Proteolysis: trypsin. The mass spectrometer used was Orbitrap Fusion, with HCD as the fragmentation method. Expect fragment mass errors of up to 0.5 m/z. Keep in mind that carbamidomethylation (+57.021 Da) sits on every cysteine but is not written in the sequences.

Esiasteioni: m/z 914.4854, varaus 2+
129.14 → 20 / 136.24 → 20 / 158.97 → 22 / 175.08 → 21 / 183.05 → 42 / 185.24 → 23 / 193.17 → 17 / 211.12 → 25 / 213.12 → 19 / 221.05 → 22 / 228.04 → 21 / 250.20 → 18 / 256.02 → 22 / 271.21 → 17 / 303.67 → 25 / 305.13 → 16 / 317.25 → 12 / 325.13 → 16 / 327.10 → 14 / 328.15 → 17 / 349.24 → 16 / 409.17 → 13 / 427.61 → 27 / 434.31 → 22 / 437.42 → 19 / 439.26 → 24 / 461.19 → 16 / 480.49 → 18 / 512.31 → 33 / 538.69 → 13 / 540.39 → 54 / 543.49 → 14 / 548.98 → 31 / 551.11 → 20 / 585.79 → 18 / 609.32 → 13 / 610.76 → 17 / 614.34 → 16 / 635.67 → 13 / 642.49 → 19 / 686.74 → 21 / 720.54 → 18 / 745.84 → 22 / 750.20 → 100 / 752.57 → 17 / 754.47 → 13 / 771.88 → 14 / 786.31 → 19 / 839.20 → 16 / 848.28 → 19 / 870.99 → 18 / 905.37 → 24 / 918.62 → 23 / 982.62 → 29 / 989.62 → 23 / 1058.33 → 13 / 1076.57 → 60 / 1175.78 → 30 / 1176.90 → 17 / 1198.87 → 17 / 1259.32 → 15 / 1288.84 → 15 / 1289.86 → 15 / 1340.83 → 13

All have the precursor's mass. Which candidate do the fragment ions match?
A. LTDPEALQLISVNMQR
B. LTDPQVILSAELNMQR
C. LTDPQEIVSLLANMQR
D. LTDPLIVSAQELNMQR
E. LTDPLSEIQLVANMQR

Choice D (LTDPLIVSAQELNMQR).

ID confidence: confident
Annotation: 175.08 (y1), 434.31 (y3), 512.31 (a5), 540.39 (b5), 750.20 (y13(2+)), 752.57 (b7), 918.62 (y7), 989.62 (y8), 1076.57 (y9), 1175.78 (y10), 1176.90 (y10 M+1), 1288.84 (y11), 1289.86 (y11 M+1)